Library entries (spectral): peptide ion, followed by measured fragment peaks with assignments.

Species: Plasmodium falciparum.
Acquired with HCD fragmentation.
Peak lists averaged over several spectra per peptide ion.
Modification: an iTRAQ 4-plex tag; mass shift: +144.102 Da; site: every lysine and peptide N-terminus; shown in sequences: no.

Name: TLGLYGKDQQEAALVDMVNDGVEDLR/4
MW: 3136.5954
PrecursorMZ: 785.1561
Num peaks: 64
110.0714 16
136.0758 41 Y immonium
145.1084 7 intact tag
173.5193 9
175.1190 18 y1
183.1496 7
230.0771 6 ND internal
251.1495 8
267.1174 9
288.2035 41 y2
291.2156 12
295.1657 23
328.1866 6 LVD internal
401.6681 12
403.2295 7 y3
416.2621 9 b3
427.6838 9
441.6808 7
448.7380 8
450.1940 19
464.9305 6
483.7335 8
492.7383 6
497.7291 8
506.7348 11
508.2708 8
529.3472 12 b4
532.2728 13 y4
534.2111 19
564.8069 8
587.7850 10
622.3257 7
622.8222 9
652.3054 10
662.3168 7
679.3575 7
688.3629 38 y6
692.4142 7 b5
696.8910 15 b10^2
745.3049 8
760.4109 6
761.4120 38 b11^2
773.3737 6
792.4316 6
795.9296 5
796.4341 9
796.9317 55 b12^2
802.3273 22
803.3975 15 y7
823.9362 5 b13-NH3^2
831.4513 12
832.4495 100 b13^2
871.9105 8
882.4445 5
888.9916 26 b14^2
900.4061 12 y8-NH3
917.4327 54 y8
938.5272 9 b15^2
995.5367 7
996.0402 37 b16^2
1012.4645 30
1016.5005 14 y9
1143.5005 10
1262.5782 7 y11
Assignment confidence: 0.99

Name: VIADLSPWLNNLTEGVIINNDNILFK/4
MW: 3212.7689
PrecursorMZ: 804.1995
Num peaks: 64
130.0649 7
136.0758 21
145.1077 7 intact tag
159.0915 9 W immonium
175.1080 14
175.1190 14
184.0732 19
199.1805 7
200.1396 8 LN-CO internal
212.0666 7
228.1346 19 LN internal
229.0932 17 NN internal
231.0980 9 TE internal
244.1812 9 b1
255.1703 13
256.1448 13 PW-CO internal
284.1398 20 PW internal
286.1411 10 EGV internal
288.1188 13 TEG internal
291.2158 49 y1
342.1781 14 LNN internal
344.1212 7 NND internal
357.2626 11 b2
363.2206 9
368.2545 15
387.1881 8 ADLS internal
397.2235 7 PWL internal
402.2484 7
411.7468 9
420.7519 13
428.3006 13 b3
438.2842 64 y2
511.2673 7 PWLN internal
515.3328 7 a4
543.3271 67 b4
551.3686 85 y3
625.3093 7 PWLNN internal
628.4186 8 a5
656.4117 39 b5
664.4529 12 y4
684.3823 9
725.4329 56 b6-H2O
740.9200 15
743.4433 100 b6
778.4961 15 y5
793.4238 17
793.5927 12
801.7549 7
809.3795 9
844.4381 13
868.4514 15
875.9623 9
893.5246 10 y6
906.1456 8
968.8392 10
972.4388 14
1007.5739 10 y7
1026.5826 20 b8
1104.6062 7
1121.6080 24 y8
1128.5303 15
1139.6615 8 b9
1234.7029 12 y9
1241.6152 7
Assignment confidence: 0.99

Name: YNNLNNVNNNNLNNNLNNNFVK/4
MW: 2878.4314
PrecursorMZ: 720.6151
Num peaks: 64
130.0646 18
136.0751 82 Y immonium
145.1082 20 intact tag
156.0773 19
159.0911 61
173.5202 18
175.1071 17
175.1194 16
184.0729 28
200.1403 14
212.0676 35
228.1356 18
229.0944 55
230.0780 11
278.1739 15
291.2163 100 y1
292.1712 14
309.0823 13
326.1122 19
342.1792 12 NNL internal
343.1354 17 NNN internal
349.6853 34
363.1995 14
390.2860 65 y2
400.2105 13
428.2711 16
430.7070 13
439.2231 15
458.2757 43
533.3068 39
536.2609 64 b3
537.3563 33 y3
537.7385 48
545.2579 12
555.2682 11
563.7844 28
571.3618 36
573.8452 20
588.2599 10
595.3250 15
602.2610 28
621.3512 11 a4
630.3831 11
638.3015 13
649.3465 45 b4
651.3994 15 y4
670.3671 29
700.4087 23
746.8386 12
763.3899 37 b5
765.4462 15 y5
771.4133 16
802.3723 15
828.4646 34
860.4066 15 b6-NH3
862.4611 12 y6-NH3
877.4326 49 b6
879.4758 24
931.4432 18
976.5054 20 b7
991.5366 11
1002.4849 17
1089.5128 19
1126.5618 21
Assignment confidence: 0.99

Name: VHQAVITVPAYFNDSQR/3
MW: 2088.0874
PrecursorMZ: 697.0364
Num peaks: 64
110.0714 26 H immonium
129.1025 12
133.0432 5
136.0759 35 Y immonium
141.1025 26 PA-CO internal
143.1180 5
145.1082 35 intact tag
158.0926 5 y1-NH3
159.0921 4
169.0974 39 PA internal
173.1287 5
175.1192 27 y1
183.1492 10
185.1649 5
197.1288 12 VP internal
200.1398 4
211.1442 10
212.1029 5
215.1394 9 IT internal
216.0983 5 SQ internal
228.1821 6
230.1984 8
241.1543 7
255.1519 46 b3^2
258.1935 12
266.1252 7 HQ internal
276.6728 12
283.1442 7
290.6704 100 b4^2
291.2149 54
296.1973 9
326.2073 34
332.1611 14 PAY internal
340.2047 54 b5^2
348.2371 7
381.2376 17 b2
382.7493 4
388.2684 5
390.2104 47 y3
390.2843 6
396.7468 8 b6^2
402.2470 7
404.2994 12
405.2585 5
436.2319 9 HQAV internal
438.2654 51 b7-H2O^2
447.2709 7 b7^2
451.2345 4
481.3012 4 a3
505.2381 11 y4
509.2966 29 b3
549.2558 9 y9^2
580.3340 78 b4
602.2544 5 y5-NH3
619.2803 18 y5
651.4077 8 a5
679.4030 63 b5
766.3494 23 y6
792.4884 13 b6
875.5249 27 b7-H2O
929.4131 25 y7
1000.4500 18 y8
1080.4799 6 y9-NH3
1097.5029 65 y9
Assignment confidence: 0.99